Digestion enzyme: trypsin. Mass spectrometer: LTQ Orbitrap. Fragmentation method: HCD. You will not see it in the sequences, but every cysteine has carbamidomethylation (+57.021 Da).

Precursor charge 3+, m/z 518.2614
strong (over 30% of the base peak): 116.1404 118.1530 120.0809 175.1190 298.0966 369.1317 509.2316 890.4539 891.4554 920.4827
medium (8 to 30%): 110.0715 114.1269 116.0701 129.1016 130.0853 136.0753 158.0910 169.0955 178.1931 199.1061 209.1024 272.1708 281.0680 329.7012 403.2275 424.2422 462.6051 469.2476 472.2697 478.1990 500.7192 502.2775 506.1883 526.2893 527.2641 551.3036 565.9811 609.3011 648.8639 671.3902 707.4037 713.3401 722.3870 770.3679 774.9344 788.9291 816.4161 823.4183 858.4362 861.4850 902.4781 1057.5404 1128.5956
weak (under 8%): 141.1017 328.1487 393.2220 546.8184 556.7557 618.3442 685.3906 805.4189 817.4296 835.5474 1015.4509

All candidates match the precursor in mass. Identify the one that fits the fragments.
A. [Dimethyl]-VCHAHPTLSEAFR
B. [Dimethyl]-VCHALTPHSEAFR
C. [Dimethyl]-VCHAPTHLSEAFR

A, [Dimethyl]-VCHAHPTLSEAFR. Matching b and y ions: 9 for A, 6 for B and 7 for C.

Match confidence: 90%
Assignments: [(110.0715, "imm H"), (120.0809, "imm F"), (158.0910, "y1-NH3"), (175.1190, "y1"), (369.1317, "int(CHA)"), (393.2220, "y3"), (609.3011, "y5"), (713.3401, "y12++"), (722.3870, "y6"), (805.4189, "y7-H2O"), (823.4183, "y7"), (902.4781, "y8-H2O"), (920.4827, "y8"), (1057.5404, "y9"), (1128.5956, "y10")]